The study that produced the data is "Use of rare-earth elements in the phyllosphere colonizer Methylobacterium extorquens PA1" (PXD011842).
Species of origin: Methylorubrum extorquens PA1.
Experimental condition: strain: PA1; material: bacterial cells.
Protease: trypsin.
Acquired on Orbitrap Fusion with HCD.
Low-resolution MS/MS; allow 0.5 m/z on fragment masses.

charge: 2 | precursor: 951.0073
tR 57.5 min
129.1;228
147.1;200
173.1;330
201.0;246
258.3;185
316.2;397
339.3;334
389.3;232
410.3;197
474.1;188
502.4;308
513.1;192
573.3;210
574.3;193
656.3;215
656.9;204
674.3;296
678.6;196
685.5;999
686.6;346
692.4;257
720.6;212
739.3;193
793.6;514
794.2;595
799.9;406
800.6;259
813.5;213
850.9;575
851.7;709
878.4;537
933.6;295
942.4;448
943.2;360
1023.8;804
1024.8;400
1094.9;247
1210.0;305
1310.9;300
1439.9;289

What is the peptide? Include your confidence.
1. TVDFGATDAPLKPAQLEK - secure, 99%

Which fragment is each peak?
y1-H2O: 129.1
y1: 147.1
a2: 173.1
b2: 201.0
y2-H2O: 258.3
b3: 316.2
y3: 389.3
b5-H2O: 502.4
b6-H2O: 573.3
y12^2+: 656.3
b7-H2O: 674.3
y6: 685.5
y6 isotope: 686.6
b7: 692.4
y15^2+: 793.6
y7: 813.5
y16^2+: 850.9
b9: 878.4
p-H2O^2+: 942.4
y9: 1023.8
y9 isotope: 1024.8
y10: 1094.9
y11: 1210.0
y12: 1310.9